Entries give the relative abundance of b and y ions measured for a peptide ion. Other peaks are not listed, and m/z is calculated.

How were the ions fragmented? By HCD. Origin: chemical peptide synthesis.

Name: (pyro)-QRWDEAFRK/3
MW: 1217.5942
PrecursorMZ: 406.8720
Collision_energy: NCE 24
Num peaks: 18
147.113 60 y1
225.645 80 y3^2
261.163 500 y4^2
268.140 60 b2
285.127 50 b4^2
303.214 80 y2
325.685 400 y5^2
349.648 70 b5^2
383.198 30 y6^2
450.282 639 y3
454.220 50 b3
476.238 40 y7^2
521.319 430 y4
536.752 140 b8^2
569.247 999 b4
650.362 60 y5
698.289 569 b5
769.326 60 b6

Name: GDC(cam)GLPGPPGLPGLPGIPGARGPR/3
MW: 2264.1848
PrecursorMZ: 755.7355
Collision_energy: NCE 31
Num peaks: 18
173.056 10 b2
333.086 20 b3
355.706 20 y7^2
390.108 60 b4
489.286 30 y10^2
503.192 90 b5
574.338 10 y12^2
622.865 170 y13^2
679.407 10 y14^2
707.917 30 y15^2
710.406 20 y7
756.444 140 y16^2
804.970 130 y17^2
833.481 110 y18^2
882.007 999 y19^2
967.060 30 y21^2
977.564 30 y10
1244.722 40 y13

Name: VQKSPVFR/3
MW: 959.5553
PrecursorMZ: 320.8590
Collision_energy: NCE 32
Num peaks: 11
175.119 999 y1
228.134 110 b2
259.658 120 y4^2
322.187 869 y2
356.229 30 b3
421.256 370 y3
443.261 90 b4
518.309 899 y4
540.314 20 b5
605.341 849 y5
733.436 70 y6

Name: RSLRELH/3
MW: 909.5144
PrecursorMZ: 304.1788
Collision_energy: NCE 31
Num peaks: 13
156.077 919 y1
244.140 200 b2
257.166 579 b4^2
269.161 140 y2
321.688 999 b5^2
334.198 30 y5^2
357.224 160 b3
377.714 120 y6^2
378.230 180 b6^2
398.203 30 y3
554.305 10 y4
642.368 20 b5
754.421 30 y6

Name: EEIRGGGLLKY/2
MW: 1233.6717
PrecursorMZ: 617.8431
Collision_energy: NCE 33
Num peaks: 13
182.081 50 y1
259.092 20 b2
293.153 80 b5^2
310.176 360 y2
423.260 30 y3
488.801 40 y9^2
527.306 30 b10^2
528.278 40 b4
699.342 100 b7
812.426 559 b8
863.510 10 y8
925.510 999 b9
1053.605 40 b10

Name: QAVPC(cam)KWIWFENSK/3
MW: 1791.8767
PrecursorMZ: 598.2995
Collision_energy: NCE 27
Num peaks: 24
147.113 40 y1
200.103 150 b2
234.145 40 y2
299.171 200 b3
312.653 10 y5^2
348.188 70 y3
405.693 50 y6^2
435.718 20 b7^2
462.235 20 y7^2
477.230 100 y4
555.274 30 y8^2
619.322 40 y9^2
624.299 330 y5
684.350 20 b6
699.337 90 y10^2
747.864 999 y11^2
797.398 200 y12^2
810.378 589 y6
832.916 30 y13^2
870.429 20 b7
923.462 190 y7
983.513 20 b8
1109.542 120 y8
1237.636 50 y9

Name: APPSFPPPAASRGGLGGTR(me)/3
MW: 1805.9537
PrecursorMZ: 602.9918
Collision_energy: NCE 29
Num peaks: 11
169.097 130 b2
266.150 10 b3
353.182 20 b4
404.225 10 y4
500.250 60 b5
557.310 10 y12^2
605.836 70 y13^2
654.363 699 y14^2
727.897 90 y15^2
771.413 110 y16^2
819.939 999 y17^2

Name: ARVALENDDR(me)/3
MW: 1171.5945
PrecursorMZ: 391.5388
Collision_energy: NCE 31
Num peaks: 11
189.135 420 y1
199.629 20 b4^2
228.146 120 b2
304.162 639 y2
327.214 190 b3
398.251 999 b4
419.188 220 y3
511.335 649 b5
533.231 410 y4
640.378 170 b6
662.274 130 y5